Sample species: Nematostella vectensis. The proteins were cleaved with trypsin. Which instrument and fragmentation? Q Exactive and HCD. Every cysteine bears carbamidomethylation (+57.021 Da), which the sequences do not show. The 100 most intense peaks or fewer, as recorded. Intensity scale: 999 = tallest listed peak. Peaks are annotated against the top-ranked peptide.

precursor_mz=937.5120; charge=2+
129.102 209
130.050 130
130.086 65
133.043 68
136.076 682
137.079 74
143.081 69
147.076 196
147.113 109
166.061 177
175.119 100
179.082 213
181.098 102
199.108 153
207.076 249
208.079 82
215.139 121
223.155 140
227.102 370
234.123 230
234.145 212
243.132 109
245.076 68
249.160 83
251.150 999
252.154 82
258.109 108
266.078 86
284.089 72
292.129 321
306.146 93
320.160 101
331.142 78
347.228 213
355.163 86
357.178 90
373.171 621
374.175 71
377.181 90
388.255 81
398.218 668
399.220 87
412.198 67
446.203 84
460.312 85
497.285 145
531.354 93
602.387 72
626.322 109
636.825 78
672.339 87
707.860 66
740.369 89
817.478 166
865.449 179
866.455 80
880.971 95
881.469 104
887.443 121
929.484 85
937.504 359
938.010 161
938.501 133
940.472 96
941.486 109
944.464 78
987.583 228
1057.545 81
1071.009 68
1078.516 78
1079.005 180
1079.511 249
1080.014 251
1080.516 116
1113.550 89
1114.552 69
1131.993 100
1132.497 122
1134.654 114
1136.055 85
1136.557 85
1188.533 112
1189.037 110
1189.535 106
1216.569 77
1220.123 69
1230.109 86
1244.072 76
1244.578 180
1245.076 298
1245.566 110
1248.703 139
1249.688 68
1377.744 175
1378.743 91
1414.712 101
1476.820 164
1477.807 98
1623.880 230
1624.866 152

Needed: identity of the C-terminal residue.
Lysine (K).

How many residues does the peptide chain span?
Peptide length = 18 residues.

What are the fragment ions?
mz,ion
251.150,b2
398.218,b3
1623.880,y16
987.583,y11
347.228,y3
234.145,y2
129.102,y1-H2O
1377.744,y14
817.478,y9
1476.820,y15
497.285,b4
223.155,a2
1248.703,y13
887.443,b7
1134.654,y12
147.113,y1
626.322,b5
881.469,y17 2+ iso1
1414.712,b14
880.971,y17 2+
531.354,y5
1378.743,y14 iso1
740.369,b6
399.220,b3 iso1
672.339,b13 2+
460.312,y4
252.154,b2 iso1
1057.545,b9
636.825,b12 2+
944.464,b8
602.387,y6
707.860,b14 2+
130.086,y1-NH3

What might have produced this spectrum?
LHFVENFGLSGAAAIISK
Match probability: 0.99

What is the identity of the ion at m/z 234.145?
You are looking at y2 at m/z 234.145, which corresponds to the last 2 residues (SK), charge 1+.

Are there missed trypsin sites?
The peptide contains none.